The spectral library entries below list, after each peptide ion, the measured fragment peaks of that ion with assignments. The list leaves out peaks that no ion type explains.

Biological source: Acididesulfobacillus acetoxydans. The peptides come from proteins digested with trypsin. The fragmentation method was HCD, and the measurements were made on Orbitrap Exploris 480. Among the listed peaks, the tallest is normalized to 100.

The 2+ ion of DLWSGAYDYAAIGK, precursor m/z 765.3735
129.103 | 34 = y1-18
130.088 | 9 = y1-17
136.077 | 20 = immonium Y
147.114 | 18 = y1
159.093 | 100 = immonium W
201.125 | 34 = a2
204.135 | 17 = y2
229.121 | 9 = b2
317.222 | 9 = y3
388.257 | 11 = y4
415.200 | 6 = b3
622.362 | 8 = y6
737.385 | 10 = y7
900.452 | 12 = y8
901.459 | 14 = y8 isotope
971.490 | 7 = y9
1028.505 | 25 = y10
1115.542 | 36 = y11
Probability: 99%

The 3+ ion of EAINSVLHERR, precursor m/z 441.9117
110.072 | 12 = immonium H
173.093 | 10 = a2
175.120 | 22 = y1
183.079 | 8 = b2-18
201.089 | 7 = b2
331.223 | 11 = y2
355.708 | 6 = y5^2
405.245 | 8 = y6^2
448.756 | 29 = y7^2
497.268 | 40 = y8-17^2
505.781 | 100 = y8^2
553.808 | 12 = y9-17^2
562.329 | 27 = y9^2
580.298 | 6 = y4-17
597.846 | 11 = y10^2
Probability: 99%